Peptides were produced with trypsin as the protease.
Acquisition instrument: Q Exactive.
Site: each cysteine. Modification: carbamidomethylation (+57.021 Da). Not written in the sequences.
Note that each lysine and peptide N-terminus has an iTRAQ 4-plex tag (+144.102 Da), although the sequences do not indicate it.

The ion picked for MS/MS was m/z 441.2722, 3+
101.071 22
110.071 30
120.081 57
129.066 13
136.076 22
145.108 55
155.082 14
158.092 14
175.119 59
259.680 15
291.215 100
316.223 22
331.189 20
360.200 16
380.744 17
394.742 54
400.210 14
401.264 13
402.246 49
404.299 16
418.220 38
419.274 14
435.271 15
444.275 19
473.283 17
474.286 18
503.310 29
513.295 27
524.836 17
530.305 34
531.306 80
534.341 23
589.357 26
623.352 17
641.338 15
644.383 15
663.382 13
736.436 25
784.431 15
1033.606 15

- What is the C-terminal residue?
  Arginine (R).

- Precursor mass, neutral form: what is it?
  The m/z less the proton mass (1.00728), all multiplied by 3, is 1320.795 Da.

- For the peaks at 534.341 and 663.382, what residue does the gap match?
  The difference is 129.041, which corresponds to glutamate (E), residue mass 129.043.

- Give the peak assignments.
  Imm-F 120.081
cleaved tag 145.108
y(1)-NH3+ 158.092
y(1)+ 175.119
b(4)++ 394.742
y(3)+ 435.271
b(5)++ 444.275
y(7)++ 524.836
y(4)+ 534.341
y(5)+ 663.382

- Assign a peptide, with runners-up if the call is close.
  EKLEVFLR
Probability: 0.99

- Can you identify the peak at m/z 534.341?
  The ion observed at m/z 534.341 is y(4)+. It represents the last 4 residues (VFLR), charge 1+.